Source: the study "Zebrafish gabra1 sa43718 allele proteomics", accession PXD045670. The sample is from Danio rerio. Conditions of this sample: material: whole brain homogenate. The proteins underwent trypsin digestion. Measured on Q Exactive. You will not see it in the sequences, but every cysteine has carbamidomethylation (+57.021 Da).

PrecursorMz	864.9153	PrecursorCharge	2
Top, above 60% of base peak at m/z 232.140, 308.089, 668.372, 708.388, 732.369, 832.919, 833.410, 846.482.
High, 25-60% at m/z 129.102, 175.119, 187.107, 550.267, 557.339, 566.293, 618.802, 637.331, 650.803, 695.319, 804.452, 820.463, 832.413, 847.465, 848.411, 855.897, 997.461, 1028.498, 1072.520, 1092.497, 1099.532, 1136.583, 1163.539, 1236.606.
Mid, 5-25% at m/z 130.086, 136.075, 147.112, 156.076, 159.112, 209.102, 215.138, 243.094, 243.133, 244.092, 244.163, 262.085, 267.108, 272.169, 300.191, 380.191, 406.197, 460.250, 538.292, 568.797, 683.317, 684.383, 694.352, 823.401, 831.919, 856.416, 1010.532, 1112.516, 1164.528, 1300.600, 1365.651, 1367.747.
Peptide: SVLEHAGTSDPIEAM[Oxidation]R
Match probability: 99%
Chemical formula: C71H117N21O27S; Calculated mass: 1727.8148 Da; Error: +0.7 ppm; Share of listed intensity explained: 40%; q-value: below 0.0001; Observed mass: 1727.816 Da; Order not fixed by the main ion series: S1-V2, T8-D10, P11-M15
Fragment annotation:
a2+ 159.112
y1+ 175.119
b2+ 187.107
b3+ 300.191
int(LEH) 380.191
b5+ 566.293
y12-CH4SO++ 618.802
b6+ 637.331
y12++ 650.803
y6-CH4SO+ 668.372
b7+ 694.352
y6+ 732.369
parent-CH4SO++ 832.919
parent-H2O++ 855.897
b10+ 997.461
y10-CH4SO+ 1028.498
y10+ 1092.497
y11-CH4SO+ 1099.532
y11+ 1163.539
y12+ 1300.600